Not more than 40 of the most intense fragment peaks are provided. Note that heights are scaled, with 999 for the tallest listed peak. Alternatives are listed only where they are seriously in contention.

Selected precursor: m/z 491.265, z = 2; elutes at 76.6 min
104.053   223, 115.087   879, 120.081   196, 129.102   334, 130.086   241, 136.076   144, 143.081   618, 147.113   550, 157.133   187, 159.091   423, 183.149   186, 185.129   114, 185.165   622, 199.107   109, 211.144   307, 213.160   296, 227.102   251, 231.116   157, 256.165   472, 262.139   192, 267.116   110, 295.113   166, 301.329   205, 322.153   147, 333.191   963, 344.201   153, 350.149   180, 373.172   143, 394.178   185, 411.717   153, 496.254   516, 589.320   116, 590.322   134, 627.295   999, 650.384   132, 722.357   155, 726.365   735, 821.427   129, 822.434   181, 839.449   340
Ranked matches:
* AALVMYWK (99%)
Modifications: none
Theoretical neutral mass: 980.5154 Da
Share of listed intensity explained: 80%
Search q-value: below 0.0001
Protein: Wolframin (Wfs1, P56695)
Organism: Mus musculus
Precursor neutral mass: 980.515 Da
Ions assigned: 147.113 y1+, 333.191 y2+, 496.254 y3+, 627.295 y4+, 726.365 y5+, 839.449 y6+, 143.081 b2+, 256.165 b3+, 129.102 y1-H2O+, 130.086 y1-NH3+, 411.717 y6-NH3++, 115.087 a2+, 157.133 int(AL-CO), 185.129 int(AL), 185.165 int(LV-CO), 213.160 int(LV), 231.116 int(VM), 267.116 int(MY-CO), 295.113 int(MY), 322.153 int(YW-CO), 344.201 int(LVM), 350.149 int(YW), 394.178 int(VMY), 104.053 imm. M, 136.076 imm. Y, 159.091 imm. W

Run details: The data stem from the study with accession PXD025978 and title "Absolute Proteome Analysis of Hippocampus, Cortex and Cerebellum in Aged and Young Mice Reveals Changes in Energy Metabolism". The sample comes from Mus musculus. The sample: strain: C57BL/10J; extract: SDS lysate, MED FASP LysC and trypsin digest. Cleaved with trypsin. Spectra were recorded on Q Exactive HF using HCD fragmentation.